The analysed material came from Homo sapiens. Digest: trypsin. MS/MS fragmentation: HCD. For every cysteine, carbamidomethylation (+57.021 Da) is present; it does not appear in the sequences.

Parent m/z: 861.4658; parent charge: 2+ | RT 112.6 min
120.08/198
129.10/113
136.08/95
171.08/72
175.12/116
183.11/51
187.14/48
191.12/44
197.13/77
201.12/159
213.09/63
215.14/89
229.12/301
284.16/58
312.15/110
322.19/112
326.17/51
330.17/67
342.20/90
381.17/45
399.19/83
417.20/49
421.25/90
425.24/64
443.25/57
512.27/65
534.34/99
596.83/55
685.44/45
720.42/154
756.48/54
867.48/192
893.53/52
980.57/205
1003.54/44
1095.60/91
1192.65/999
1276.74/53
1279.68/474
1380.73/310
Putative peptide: LN[Deamidated]LTSPDLFWLVFR
Conf.: confident
Molecular formula: C84H124N18O21; Mass error: -1.0 ppm; Matched intensity: 84%; From protein: Laminin subunit alpha-5 (LAMA5, O15230); Species: Homo sapiens; Residues whose order the peaks leave open: L1-N2
Peaks accounted for: {"120.08": "imm(F)", "175.12": "y1", "187.14": "int(LT-CO)", "197.13": "int(LT-H2O)", "201.12": "a2", "213.09": "int(PD)", "215.14": "int(LT)", "229.12": "b2", "312.15": "int(N[Deamidated]LT-H2O)", "322.19": "y2", "326.17": "int(PDL)", "330.17": "int(N[Deamidated]LT)", "342.20": "b3", "417.20": "int(N[Deamidated]LTS)", "421.25": "y3", "425.24": "b4-H2O", "443.25": "b4", "512.27": "b5-H2O", "534.34": "y4", "596.83": "y9++", "720.42": "y5", "867.48": "y6", "980.57": "y7", "1095.60": "y8", "1192.65": "y9", "1279.68": "y10", "1380.73": "y11"}